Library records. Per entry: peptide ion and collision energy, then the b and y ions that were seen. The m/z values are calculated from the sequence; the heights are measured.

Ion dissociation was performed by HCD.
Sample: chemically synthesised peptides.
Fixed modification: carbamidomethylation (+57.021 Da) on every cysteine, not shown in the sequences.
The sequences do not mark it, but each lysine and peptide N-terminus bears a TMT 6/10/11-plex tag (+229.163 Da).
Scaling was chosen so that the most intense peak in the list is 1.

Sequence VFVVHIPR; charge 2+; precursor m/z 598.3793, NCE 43
175.119 (0.26) (y1+)
272.172 (0.54) (y2+)
329.239 (0.33) (b1+)
385.256 (0.08) (y3+)
406.255 (0.13) (b5++)
476.307 (0.39) (b2+)
522.315 (0.11) (y4+)
575.375 (0.69) (b3+)
621.383 (0.09) (y5+)
674.444 (1.00) (b4+)
720.452 (0.07) (y6+)
811.503 (0.17) (b5+)
867.520 (0.20) (y7+)
924.587 (0.02) (b6+)

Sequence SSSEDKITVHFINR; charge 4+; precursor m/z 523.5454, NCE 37
175.119 (0.16) (y1+)
289.162 (0.07) (y2+)
317.202 (0.05) (b1+)
343.690 (0.39) (y5++)
393.224 (0.04) (y6++)
402.246 (0.31) (y3+)
404.234 (0.06) (b2+)
443.748 (0.02) (y7++)
452.949 (0.02) (y9+++)
491.266 (0.11) (b3+)
500.290 (0.03) (y8++)
514.956 (0.05) (b10+++)
546.800 (1.00) (b6++)
549.314 (0.87) (y4+)
563.979 (0.01) (b11+++)
592.326 (0.02) (y13+++)
603.343 (0.44) (b7++)
620.309 (0.11) (b4+)
639.688 (0.01) (b13+++)
653.866 (0.68) (b8++)
678.919 (0.02) (y9++)
686.373 (0.44) (y5+)
703.401 (0.35) (b9++)
735.336 (0.23) (b5+)
771.930 (0.02) (b10++)
785.442 (0.12) (y6+)
886.489 (0.13) (y7+)
887.986 (0.01) (y13++)
999.573 (0.02) (y8+)

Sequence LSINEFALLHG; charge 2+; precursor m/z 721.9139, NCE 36
213.098 (1.00) (y2+)
326.182 (0.14) (y3+)
343.254 (0.10) (b1+)
430.286 (0.10) (b2+)
439.266 (0.04) (y4+)
510.303 (0.02) (y5+)
543.370 (0.13) (b3+)
657.413 (0.12) (b4+)
684.398 (0.02) (b10++)
786.456 (0.59) (b5+)
933.524 (0.33) (b6+)
1004.561 (0.82) (b7+)
1117.646 (0.50) (b8+)
1230.729 (0.14) (b9+)

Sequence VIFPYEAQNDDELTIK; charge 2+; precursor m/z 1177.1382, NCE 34
329.239 (0.42) (b1+)
376.276 (0.28) (y1+)
442.323 (0.56) (b2+)
489.360 (0.12) (y2+)
589.391 (0.54) (b3+)
590.407 (0.22) (y3+)
686.444 (0.02) (b4+)
703.492 (0.09) (y4+)
832.534 (0.12) (y5+)
849.507 (0.05) (b5+)
882.946 (0.04) (y13++)
947.561 (0.09) (y6+)
956.481 (0.03) (y14++)
978.550 (0.10) (b6+)
1049.587 (0.05) (b7+)
1062.588 (0.04) (y7+)
1177.646 (1.00) (b8+)
1291.688 (0.01) (b9+)
1304.690 (0.03) (y9+)
1375.727 (0.08) (y10+)
1406.715 (0.03) (b10+)
1504.769 (0.03) (y11+)
1521.742 (0.03) (b11+)
1650.785 (0.02) (b12+)
1667.833 (0.01) (y12+)
1764.885 (0.11) (y13+)
1911.954 (0.02) (y14+)

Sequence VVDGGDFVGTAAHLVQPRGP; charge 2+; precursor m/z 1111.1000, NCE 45
173.092 (0.08) (y2+)
329.193 (0.10) (y3+)
329.239 (1.00) (b1+)
426.246 (0.38) (y4+)
428.307 (0.30) (b2+)
523.299 (0.05) (y10++)
543.334 (0.55) (b3+)
554.305 (0.07) (y5+)
653.373 (0.06) (y6+)
657.377 (0.06) (b5+)
766.457 (0.09) (y7+)
772.404 (0.66) (b6+)
919.472 (0.46) (b7+)
1018.541 (0.18) (b8+)
1045.590 (0.07) (y10+)
1075.562 (0.12) (b9+)
1176.610 (0.06) (b10+)
1203.659 (0.08) (y12+)
1247.647 (0.11) (b11+)
1318.684 (0.10) (b12+)
1449.796 (0.08) (y14+)